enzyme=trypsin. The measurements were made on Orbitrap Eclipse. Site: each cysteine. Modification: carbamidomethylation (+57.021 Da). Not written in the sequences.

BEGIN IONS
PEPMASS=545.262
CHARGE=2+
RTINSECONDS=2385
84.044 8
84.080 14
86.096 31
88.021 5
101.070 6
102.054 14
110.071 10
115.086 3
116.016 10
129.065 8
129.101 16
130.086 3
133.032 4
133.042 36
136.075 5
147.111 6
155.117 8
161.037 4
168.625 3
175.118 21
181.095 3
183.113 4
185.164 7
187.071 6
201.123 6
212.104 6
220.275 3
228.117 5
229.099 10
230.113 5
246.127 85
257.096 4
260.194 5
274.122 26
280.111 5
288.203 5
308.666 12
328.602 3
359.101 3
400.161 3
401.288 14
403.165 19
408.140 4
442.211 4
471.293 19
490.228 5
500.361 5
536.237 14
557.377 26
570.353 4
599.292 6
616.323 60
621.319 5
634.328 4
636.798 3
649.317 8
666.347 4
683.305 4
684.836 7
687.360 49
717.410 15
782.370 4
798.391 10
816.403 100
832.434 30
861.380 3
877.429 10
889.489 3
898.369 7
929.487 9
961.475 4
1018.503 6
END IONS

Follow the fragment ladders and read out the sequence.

Precursor at m/z 545.262 and 2+, hence neutral mass 1088.509 Da.

y series, C-terminal end first, starting from the mass of water plus a proton (19.018):
y1 175.118: +156.100 = R
y2 288.203: +113.085 = L/I
y(n) 616.323: +328.120 = a stretch that the mass alone does not identify
y(n) 687.360: +71.037 = A
y(n) 816.403: +129.043 = E
y(n) 929.487: +113.084 = L/I
Whole peptide (MH+) minus the last y ion: 160.03 = C(+57.02)

In the b series, reading runs from the N-terminus and begins at a proton (1.007):
b2 274.122: +273.115 = a mass that would fit C(+57.02) + L/I, or S + W
b3 403.165: +129.043 = E

That gives CLEA{328.120}LR; these steps do not settle the rest. I and L are not distinguished.

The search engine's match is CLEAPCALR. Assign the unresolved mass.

- PC[+57.0215]A: calculated 328.121, observed 328.120
The whole peptide comes to 1088.511 Da, against 1088.509 measured.

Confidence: 0.99
Peak labels: 175.118 is y1 | 288.203 is y2 | 616.323 is y5 | 308.666 is y5^2 | 687.360 is y6 | 816.403 is y7 | 929.487 is y8 | 274.122 is b2 | 403.165 is b3 | 599.292 is y5-17 | 798.391 is y7-18 | 133.042 is a1 | 246.127 is a2 | 442.211 is int. PCAL | 84.044 is Imm-E-18 | 86.096 is Imm-L/I | 102.054 is Imm-E